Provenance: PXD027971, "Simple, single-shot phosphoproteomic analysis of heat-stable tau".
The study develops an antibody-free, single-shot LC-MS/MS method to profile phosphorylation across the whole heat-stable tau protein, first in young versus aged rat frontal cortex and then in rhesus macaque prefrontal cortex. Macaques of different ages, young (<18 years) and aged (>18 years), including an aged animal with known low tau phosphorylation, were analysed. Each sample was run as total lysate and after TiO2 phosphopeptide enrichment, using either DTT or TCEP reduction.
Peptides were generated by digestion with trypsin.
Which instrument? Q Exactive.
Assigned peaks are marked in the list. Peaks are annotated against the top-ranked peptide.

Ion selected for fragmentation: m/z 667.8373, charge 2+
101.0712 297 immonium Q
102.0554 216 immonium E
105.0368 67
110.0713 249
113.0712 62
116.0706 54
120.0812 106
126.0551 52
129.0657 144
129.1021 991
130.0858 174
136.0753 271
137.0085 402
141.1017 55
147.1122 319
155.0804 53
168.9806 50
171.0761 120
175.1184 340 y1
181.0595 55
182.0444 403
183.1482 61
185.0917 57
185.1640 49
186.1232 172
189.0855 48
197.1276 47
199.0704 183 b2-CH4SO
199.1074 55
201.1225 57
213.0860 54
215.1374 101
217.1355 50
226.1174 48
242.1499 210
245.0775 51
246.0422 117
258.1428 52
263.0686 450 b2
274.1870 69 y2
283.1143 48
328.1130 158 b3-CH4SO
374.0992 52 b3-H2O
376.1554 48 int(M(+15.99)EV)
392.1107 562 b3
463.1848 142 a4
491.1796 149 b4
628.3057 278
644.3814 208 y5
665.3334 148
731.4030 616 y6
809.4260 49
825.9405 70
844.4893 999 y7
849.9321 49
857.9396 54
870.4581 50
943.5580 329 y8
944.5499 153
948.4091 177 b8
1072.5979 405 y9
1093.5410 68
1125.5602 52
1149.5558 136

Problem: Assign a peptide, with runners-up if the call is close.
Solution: DM(+15.99)EVLSQEIVR
Posterior probability: 0.99

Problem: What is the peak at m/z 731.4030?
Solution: At m/z 731.4030 the ion is y6, which denotes the last 6 residues (SQEIVR), charge 1+.

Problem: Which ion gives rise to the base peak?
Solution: The ion y7 gives the peak at m/z 844.4893; it corresponds to the last 7 residues (LSQEIVR), charge 1+.